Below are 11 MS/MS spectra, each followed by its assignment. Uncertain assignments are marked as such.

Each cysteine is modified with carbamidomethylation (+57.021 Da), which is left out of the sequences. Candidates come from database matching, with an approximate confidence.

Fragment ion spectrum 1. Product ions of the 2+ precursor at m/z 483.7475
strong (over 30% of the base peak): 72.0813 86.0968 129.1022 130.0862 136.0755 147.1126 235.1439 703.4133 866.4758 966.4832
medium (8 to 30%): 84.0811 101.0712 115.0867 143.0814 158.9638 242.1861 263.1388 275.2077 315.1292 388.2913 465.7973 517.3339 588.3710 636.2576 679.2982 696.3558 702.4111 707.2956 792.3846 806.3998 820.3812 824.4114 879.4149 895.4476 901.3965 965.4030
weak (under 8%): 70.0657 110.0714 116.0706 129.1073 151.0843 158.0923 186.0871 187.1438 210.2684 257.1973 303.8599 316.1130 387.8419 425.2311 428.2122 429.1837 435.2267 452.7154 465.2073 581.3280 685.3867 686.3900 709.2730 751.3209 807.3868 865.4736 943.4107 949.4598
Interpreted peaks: 147.1126 (y1), 581.3280 (y5), 696.3558 (y6), 824.4114 (y7), 895.4476 (y8), 143.0814 (b2), 636.2576 (b6), 707.2956 (b7), 820.3812 (b8), 129.1022 (y1-H2O), 130.0862 (y1-NH3), 242.1861 (y2-H2O), 806.3998 (y7-H2O), 807.3868 (y7-NH3), 115.0867 (a2), 679.2982 (a7), 792.3846 (a8), 966.4832 (p), 315.1292 (internal-AQD), 72.0813 (imm(V)), 84.0811 (imm(K-NH3)), 86.0968 (imm(L/I)), 101.0712 (imm(Q))
Match: AAQDVEAIK with a sodium ion in place of a proton (+21.982 Da); the site is not settled
How sure: probable
Also possible: none found
From protein: Uncharacterized protein (NVIE_014340, A0A060HK50)
Organism: Nitrososphaera viennensis

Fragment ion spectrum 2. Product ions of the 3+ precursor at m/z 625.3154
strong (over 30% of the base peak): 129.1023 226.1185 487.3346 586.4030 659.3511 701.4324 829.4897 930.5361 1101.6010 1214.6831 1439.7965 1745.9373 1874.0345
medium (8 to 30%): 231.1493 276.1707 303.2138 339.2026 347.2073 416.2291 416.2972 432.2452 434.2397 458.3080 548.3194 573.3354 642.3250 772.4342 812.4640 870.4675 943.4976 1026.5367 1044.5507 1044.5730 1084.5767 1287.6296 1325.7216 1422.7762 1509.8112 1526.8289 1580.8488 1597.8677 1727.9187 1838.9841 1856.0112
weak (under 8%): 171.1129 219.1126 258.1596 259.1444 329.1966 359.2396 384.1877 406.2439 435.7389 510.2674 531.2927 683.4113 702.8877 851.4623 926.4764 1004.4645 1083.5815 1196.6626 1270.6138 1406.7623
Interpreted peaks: nothing assigned
Match: unidentified

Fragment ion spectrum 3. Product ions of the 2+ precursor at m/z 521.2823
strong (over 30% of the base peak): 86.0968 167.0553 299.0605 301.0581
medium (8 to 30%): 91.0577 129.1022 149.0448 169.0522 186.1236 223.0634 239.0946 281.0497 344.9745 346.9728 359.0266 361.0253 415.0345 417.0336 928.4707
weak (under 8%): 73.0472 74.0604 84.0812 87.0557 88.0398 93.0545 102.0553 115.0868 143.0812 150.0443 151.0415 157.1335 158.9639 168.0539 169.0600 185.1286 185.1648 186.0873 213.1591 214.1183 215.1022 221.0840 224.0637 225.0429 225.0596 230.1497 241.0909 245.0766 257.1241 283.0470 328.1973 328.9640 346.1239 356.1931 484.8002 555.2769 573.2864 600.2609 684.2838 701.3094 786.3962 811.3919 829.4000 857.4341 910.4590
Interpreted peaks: nothing assigned
Match: none found

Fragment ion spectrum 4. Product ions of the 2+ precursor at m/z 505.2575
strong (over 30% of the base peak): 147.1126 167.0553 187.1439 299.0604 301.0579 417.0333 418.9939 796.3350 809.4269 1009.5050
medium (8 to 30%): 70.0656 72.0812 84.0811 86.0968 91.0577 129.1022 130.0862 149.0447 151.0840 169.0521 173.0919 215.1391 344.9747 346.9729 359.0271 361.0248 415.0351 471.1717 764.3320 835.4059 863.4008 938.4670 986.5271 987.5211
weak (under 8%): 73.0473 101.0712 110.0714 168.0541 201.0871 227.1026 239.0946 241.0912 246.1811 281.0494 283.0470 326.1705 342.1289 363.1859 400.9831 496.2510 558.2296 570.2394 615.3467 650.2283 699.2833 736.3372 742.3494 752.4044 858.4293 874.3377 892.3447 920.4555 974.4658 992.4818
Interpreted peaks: nothing assigned
Match: unknown

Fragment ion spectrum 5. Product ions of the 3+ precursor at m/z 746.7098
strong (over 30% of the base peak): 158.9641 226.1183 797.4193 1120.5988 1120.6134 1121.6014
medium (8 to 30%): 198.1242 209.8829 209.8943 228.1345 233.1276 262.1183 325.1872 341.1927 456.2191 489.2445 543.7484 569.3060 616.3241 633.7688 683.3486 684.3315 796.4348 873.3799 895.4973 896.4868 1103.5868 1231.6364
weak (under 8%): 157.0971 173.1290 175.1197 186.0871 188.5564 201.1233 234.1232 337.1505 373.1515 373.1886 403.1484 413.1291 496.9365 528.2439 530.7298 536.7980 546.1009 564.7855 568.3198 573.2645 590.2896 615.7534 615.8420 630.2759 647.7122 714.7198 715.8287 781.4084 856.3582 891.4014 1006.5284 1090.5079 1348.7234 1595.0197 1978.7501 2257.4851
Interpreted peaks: 341.1927 (y3), 456.2191 (y4), 569.3060 (y5), 684.3315 (y6), 797.4193 (y7), 896.4868 (y8), 1121.6014 (y10), 1348.7234 (y12), 157.0971 (b2), 489.2445 (b5), 590.2896 (b6), 1006.5284 (y9-H2O), 1103.5868 (y10-H2O), 1231.6364 (y11-H2O), 616.3241 (y11-H2O^2), 573.2645 (b6-NH3), 873.3799 (b9-NH3), 325.1872 (internal-VQP)
Match: GVFNATNGEVQPQVIDIN(+0.98)GHK
How sure: probable
Also possible: none found
Chemical formula: C97H152N28O33
Precursor mass error: -0.0 ppm
Matched intensity: 37%
Bond coverage: 11 of 20
From protein: Uncharacterized protein (NVIE_011680, A0A060HJI1)
Organism: Nitrososphaera viennensis

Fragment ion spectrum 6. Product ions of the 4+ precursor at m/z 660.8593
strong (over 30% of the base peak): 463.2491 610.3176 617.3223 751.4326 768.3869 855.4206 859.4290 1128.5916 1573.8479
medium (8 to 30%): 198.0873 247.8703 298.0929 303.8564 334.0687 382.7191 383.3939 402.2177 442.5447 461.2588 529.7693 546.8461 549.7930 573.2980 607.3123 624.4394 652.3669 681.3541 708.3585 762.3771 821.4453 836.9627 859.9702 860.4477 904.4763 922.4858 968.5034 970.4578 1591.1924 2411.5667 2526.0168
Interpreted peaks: 463.2491 (y5), 610.3176 (y6), 681.3541 (y7), 768.3869 (y8), 855.4206 (y9), 968.5034 (y10), 859.9702 (y17^2), 607.3123 (b5), 708.3585 (b6), 821.4453 (b7), 922.4858 (b8), 1573.8479 (b14), 836.9627 (b15^2), 402.2177 (b7-H2O^2), 904.4763 (b8-H2O), 652.3669 (internal-PLKPTD)
Match: M(+31.99)KTTLTLTPLKPTDVLSSAFGGTTK
How sure: unlikely
Also possible: none found

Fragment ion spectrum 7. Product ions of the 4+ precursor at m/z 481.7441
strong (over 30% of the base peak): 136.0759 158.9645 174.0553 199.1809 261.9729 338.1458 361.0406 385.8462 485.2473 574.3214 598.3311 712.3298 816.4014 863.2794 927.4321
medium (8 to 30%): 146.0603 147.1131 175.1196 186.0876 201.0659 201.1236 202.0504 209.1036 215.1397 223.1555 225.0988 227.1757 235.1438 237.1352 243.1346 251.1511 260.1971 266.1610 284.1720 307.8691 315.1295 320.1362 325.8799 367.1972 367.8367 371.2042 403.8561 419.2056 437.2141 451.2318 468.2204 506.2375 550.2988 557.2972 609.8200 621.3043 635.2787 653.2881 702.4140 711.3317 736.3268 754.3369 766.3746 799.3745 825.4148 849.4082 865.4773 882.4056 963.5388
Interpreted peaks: 147.1131 (y1), 284.1720 (y2), 371.2042 (y3), 485.2473 (y4), 598.3311 (y5), 816.4014 (y6), 227.1757 (b2), 266.1610 (y2-H2O), 468.2204 (y4-NH3), 799.3745 (y6-NH3), 927.4321 (y7-NH3), 199.1809 (a2), 320.1362 (internal-EAH-H2O), 338.1458 (internal-EAH), 437.2141 (internal-EAHV), 451.2318 (internal-IEAH)
Match: LIEAHVSETQW(+31.99)INSHK
How sure: possible
Also possible: none found

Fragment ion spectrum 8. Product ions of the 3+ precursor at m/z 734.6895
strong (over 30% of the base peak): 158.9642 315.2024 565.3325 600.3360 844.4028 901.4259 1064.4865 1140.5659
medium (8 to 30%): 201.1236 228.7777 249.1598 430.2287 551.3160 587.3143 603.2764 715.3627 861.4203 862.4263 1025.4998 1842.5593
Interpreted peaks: 315.2024 (y3), 430.2287 (y4), 600.3360 (y6), 715.3627 (y7), 844.4028 (y8), 901.4259 (y9), 1064.4865 (y10), 861.4203 (b8), 201.1236 (y2-NH3), 862.4263 (b8 isotope)
Match: DPHGNIVQYLYGEDGIDPAK picked at isotope +1
How sure: probable
Also possible: none found
Chemical formula: C98H145N25O33
Matched intensity: 59%
Bond coverage: 8 of 19
From protein: Multifunctional fusion protein (rpoA, A0A060HJ87)
Organism: Nitrososphaera viennensis

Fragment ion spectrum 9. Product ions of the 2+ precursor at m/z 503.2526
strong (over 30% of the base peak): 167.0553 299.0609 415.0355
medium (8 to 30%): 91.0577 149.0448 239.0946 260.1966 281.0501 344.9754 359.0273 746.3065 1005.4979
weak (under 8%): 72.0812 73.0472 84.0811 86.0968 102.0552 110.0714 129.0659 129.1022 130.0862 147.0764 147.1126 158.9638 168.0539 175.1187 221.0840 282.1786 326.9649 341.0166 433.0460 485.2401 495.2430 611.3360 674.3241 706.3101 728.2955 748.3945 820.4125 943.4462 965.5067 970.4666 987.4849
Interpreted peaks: 147.1126 (y1), 260.1966 (y2), 611.3360 (y5), 748.3945 (y6), 746.3065 (b6), 129.1022 (y1-H2O), 130.0862 (y1-NH3), 728.2955 (b6-H2O), 102.0552 (a1), 1005.4979 (p), 84.0811 (imm(K-NH3)), 86.0968 (imm(L/I)), 110.0714 (imm(H))
Match: EQHTLDIK + a sodium ion in place of a proton (+21.982 Da) (site open)
How sure: possible
Also possible: none found

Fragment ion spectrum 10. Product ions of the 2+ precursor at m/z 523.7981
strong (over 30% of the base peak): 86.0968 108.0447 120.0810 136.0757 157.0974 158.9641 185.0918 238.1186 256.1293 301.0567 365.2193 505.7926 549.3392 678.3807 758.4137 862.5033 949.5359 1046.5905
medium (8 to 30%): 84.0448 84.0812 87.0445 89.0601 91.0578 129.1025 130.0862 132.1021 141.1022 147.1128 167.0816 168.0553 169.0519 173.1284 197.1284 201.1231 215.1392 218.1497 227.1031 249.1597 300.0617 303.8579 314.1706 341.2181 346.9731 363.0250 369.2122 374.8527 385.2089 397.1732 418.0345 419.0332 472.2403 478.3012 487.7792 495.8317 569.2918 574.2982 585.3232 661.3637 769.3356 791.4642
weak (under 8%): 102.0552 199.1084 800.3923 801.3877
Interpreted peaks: 147.1128 (y1), 218.1497 (y2), 365.2193 (y3), 478.3012 (y4), 549.3392 (y5), 678.3807 (y6), 791.4642 (y7), 862.5033 (y8), 949.5359 (y9), 185.0918 (b2), 256.1293 (b3), 369.2122 (b4), 569.2918 (b6), 129.1025 (y1-H2O), 130.0862 (y1-NH3), 201.1231 (y2-NH3), 167.0816 (b2-H2O), 238.1186 (b3-H2O), 157.0974 (a2), 341.2181 (a4), 1046.5905 (p), 314.1706 (internal-AIE), 385.2089 (internal-AIEA), 84.0448 (imm(E-H2O)), 84.0812 (imm(K-NH3)), 86.0968 (imm(L/I)), 102.0552 (imm(E)), 120.0810 (imm(F))
Match: PSAIEALFAK
How sure: confident
Also possible: none found
Chemical formula: C49H79N11O14
Precursor mass error: +0.8 ppm
Matched intensity: 56%
Bond coverage: 9 of 9
From protein: ABC uptake transporter, substrate-binding protein (NVIE_024150, A0A060HND3)
Organism: Nitrososphaera viennensis

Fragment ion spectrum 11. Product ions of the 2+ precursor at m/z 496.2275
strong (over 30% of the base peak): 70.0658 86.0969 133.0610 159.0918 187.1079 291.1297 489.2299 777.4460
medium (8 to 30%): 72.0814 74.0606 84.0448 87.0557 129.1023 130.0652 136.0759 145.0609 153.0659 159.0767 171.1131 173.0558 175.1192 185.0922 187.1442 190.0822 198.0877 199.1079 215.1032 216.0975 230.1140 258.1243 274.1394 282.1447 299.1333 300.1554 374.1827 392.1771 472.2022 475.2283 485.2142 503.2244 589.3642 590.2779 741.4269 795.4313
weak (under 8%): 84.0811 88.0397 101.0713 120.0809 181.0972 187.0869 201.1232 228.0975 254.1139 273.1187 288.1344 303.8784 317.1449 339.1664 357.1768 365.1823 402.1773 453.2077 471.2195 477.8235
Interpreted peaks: 133.0610 (y1), 190.0822 (y2), 291.1297 (y3), 392.1771 (y4), 489.2299 (y5), 590.2779 (y6), 145.0609 (b2), 216.0975 (b3), 402.1773 (b4), 503.2244 (b5), 173.0558 (y2-NH3), 273.1187 (y3-H2O), 471.2195 (y5-H2O), 472.2022 (y5-NH3), 198.0877 (b3-H2O), 485.2142 (b5-H2O), 374.1827 (a4), 475.2283 (a5), 159.0767 (internal-SA), 171.1131 (internal-TP-CO), 181.0972 (internal-TP-H2O), 199.1079 (internal-TP), 258.1243 (internal-AW), 282.1447 (internal-TPT-H2O), 288.1344 (internal-WT), 300.1554 (internal-TPT), 357.1768 (internal-PTTG), 70.0658 (imm(P)), 74.0606 (imm(T)), 87.0557 (imm(N)), 159.0918 (imm(W))
Match: GSAWTPTTGN
How sure: confident
Also possible: none found
Chemical formula: C42H62N12O16
Precursor mass error: -0.2 ppm
Matched intensity: 64%
Bond coverage: 8 of 9
From protein: Uncharacterized protein (NVIE_016740, A0A060HS03)
Organism: Nitrososphaera viennensis

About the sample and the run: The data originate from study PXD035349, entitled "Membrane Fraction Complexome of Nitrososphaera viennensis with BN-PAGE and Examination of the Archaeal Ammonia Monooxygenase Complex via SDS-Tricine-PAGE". Origin (species): Nitrososphaera viennensis EN76. The study characterises the membrane protein complexes of the ammonia-oxidizing archaeon Nitrososphaera viennensis to determine the subunit composition of the ammonia monooxygenase (AMO) complex. Membrane proteins from bioreactor-grown cells were separated by blue native PAGE, and gel bands were analysed by proteomics. The main AMO band was further resolved by SDS-Tricine-PAGE, and an AmoC band was digested with trypsin, chymotrypsin or GluC to distinguish AmoC homologs. Enzyme used for proteolysis: trypsin. Instrument for these spectra: Q Exactive HF. Processing: isotope clusters collapsed and converted to charge 1; other peaks left as measured.